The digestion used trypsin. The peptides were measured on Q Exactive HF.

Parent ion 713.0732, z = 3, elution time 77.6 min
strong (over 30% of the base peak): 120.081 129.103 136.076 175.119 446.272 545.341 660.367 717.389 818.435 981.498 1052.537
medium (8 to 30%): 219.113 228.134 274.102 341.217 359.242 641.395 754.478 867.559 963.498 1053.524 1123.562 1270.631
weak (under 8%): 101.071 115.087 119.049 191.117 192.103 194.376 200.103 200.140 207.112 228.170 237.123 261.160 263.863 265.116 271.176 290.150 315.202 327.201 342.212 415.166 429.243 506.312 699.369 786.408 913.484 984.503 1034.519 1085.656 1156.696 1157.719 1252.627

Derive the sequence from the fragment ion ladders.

The precursor ion (m/z 713.0732, charge 3+) has a neutral mass of 2136.198 Da.

For the y series, read from the C-terminus and start from water plus a proton (19.018):
y1 175.119: +156.101 = R
y3 359.242: +184.123 = a gap (could be A + L/I, in either order)
y4 446.272: +87.030 = S
y5 545.341: +99.069 = V
y6 660.367: +115.026 = D
y7 717.389: +57.022 = G
y8 818.435: +101.046 = T
y9 981.498: +163.063 = Y
y10 1052.537: +71.039 = A
y11 1123.562: +71.025 = A
y12 1270.631: +147.069 = F
Whole peptide (MH+) minus the last y ion: 866.57 = an unread stretch

b-ion ladder, read starting at the N-terminus, from a single proton (1.007):
b2 228.170: +227.163 = a gap (could be K + V, in either order)
b3 315.202: +87.032 = S
b 641.395: +326.193 = an unread stretch
b 754.478: +113.083 = L/I
b 867.559: +113.081 = L/I
b 1085.656: +218.097 = a gap (could be A + F, in either order)
b 1156.696: +71.040 = A

Result: <gap 227.163>S<gap 326.193>LLFAAYTGDVS<gap 184.123>R, incomplete where a mass is shown. L = Leu or Ile.

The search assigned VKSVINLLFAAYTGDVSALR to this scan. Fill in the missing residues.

VK weighs 227.163, for the gap of 227.163.
VIN weighs 326.195, for the gap of 326.193.
AL weighs 184.121, for the gap of 184.123.
Peptide mass: 2136.194 Da (calculated).

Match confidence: 99%
Labelled peaks: 120.081 [imm. F], 136.076 [imm. Y], 175.119 [y1], 191.117 [FA-28 internal], 200.140 [IN-28 internal], 219.113 [FA internal], 228.134 [IN internal], 228.170 [b2], 237.123 [YT-28 internal], 261.160 [LF internal], 265.116 [YT internal], 271.176 [y2-17], 274.102 [TGD internal], 290.150 [FAA internal], 315.202 [b3], 327.201 [VIN internal], 341.217 [INL internal], 342.212 [y3-17], 359.242 [y3], 429.243 [y4-17], 446.272 [y4], 545.341 [y5], 641.395 [b6], 660.367 [y6], 699.369 [y7-18], 717.389 [y7], 754.478 [b7], 818.435 [y8], 867.559 [b8], 963.498 [y9-18], 981.498 [y9], 1034.519 [y10-18], 1052.537 [y10], 1085.656 [b10], 1123.562 [y11], 1156.696 [b11], 1252.627 [y12-18], 1270.631 [y12]